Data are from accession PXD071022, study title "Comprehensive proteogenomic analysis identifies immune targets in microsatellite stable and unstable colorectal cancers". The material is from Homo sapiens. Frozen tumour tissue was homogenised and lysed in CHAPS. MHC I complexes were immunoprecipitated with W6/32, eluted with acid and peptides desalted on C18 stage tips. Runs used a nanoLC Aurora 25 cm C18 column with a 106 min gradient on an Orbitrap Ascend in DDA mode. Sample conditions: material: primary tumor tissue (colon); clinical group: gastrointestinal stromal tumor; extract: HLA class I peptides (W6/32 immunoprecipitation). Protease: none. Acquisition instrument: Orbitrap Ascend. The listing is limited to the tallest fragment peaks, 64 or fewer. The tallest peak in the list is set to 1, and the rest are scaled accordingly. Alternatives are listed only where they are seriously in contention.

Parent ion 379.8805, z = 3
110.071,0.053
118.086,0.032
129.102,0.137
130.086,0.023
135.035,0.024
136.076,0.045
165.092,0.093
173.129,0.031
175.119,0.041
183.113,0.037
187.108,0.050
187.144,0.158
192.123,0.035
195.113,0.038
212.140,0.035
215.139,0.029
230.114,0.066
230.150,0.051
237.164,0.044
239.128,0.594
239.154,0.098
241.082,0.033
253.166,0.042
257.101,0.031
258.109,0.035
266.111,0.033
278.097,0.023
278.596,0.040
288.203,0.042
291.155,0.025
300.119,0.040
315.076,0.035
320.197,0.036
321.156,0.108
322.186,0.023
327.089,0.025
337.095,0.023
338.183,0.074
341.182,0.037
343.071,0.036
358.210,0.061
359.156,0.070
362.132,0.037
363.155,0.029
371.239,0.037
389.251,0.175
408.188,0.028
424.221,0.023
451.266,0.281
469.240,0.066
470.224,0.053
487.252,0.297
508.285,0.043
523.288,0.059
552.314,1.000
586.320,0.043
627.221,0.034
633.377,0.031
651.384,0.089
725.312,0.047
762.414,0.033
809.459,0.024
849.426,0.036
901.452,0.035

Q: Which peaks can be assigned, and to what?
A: 338.183 (y2) | 451.266 (y3) | 552.314 (y4) | 651.384 (y5) | 230.150 (b2) | 358.210 (b3) | 487.252 (b4) | 586.320 (b5) | 321.156 (y2-NH3) | 633.377 (y5-H2O) | 762.414 (y6-H2O) | 212.140 (b2-H2O) | 341.182 (b3-NH3) | 469.240 (b4-H2O) | 470.224 (b4-NH3) | 187.144 (TL-CO internal) | 215.139 (TL internal) | 230.114 (TQ internal) | 258.109 (QE internal) | 359.156 (TQE internal) | 371.239 (TLR internal) | 136.076 (imm Y)

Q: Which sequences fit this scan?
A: KTQEVTLRY
How sure: 99%